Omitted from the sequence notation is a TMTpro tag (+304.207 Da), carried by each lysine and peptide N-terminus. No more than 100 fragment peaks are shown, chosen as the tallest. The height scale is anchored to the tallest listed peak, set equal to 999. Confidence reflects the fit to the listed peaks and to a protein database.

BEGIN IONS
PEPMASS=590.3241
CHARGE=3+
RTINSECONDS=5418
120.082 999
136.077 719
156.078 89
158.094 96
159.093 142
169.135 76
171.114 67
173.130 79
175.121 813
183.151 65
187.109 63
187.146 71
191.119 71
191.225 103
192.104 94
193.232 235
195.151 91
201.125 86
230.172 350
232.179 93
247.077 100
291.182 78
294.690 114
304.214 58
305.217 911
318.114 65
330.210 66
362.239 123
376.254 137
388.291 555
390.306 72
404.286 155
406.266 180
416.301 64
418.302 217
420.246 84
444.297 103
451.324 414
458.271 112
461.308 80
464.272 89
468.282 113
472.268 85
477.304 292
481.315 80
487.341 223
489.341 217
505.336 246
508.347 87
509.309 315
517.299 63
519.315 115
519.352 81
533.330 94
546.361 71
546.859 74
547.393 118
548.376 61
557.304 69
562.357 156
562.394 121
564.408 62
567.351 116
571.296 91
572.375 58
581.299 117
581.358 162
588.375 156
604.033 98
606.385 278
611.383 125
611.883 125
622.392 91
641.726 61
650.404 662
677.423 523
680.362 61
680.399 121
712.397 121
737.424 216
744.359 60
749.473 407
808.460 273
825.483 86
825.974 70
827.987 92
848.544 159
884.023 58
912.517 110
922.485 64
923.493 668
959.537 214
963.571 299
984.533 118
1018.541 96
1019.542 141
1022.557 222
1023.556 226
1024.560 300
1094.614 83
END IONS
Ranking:
  M[+15.9949]EYLSLMHAVVR [high]
PTMs: oxidation on M1
Molecular formula: C72[13C]7H130N18[15N]2O21S2
Monoisotopic mass: 1767.9336 Da
Precursor mass error: +9.5 ppm
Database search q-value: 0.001
Protein match: NCK-interacting protein with SH3 domain (Nckipsd, Q9ESJ4)
Precursor neutral mass: 1767.950 Da
Ion assignments: 136.077 -> immonium Y, 158.094 -> y1-NH3, 175.121 -> y1, 291.182 -> y5++, 305.217 -> intact tag, 444.297 -> y4, 517.299 -> b2-CH4SO, 581.299 -> b2, 581.358 -> y5, 680.362 -> b3-CH4SO, 712.397 -> y6, 744.359 -> b3, 808.460 -> y7-NH3, 825.483 -> y7, 912.517 -> y8

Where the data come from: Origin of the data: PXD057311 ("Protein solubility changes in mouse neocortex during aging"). The biological source of the sample is Mus musculus. Recorded for this sample: run type: fraction series; material: neocortex; fraction: basic pH fraction 30. The enzyme used for digestion was trypsin. Spectra were acquired by HCD fragmentation; the instrument was Orbitrap Exploris 480.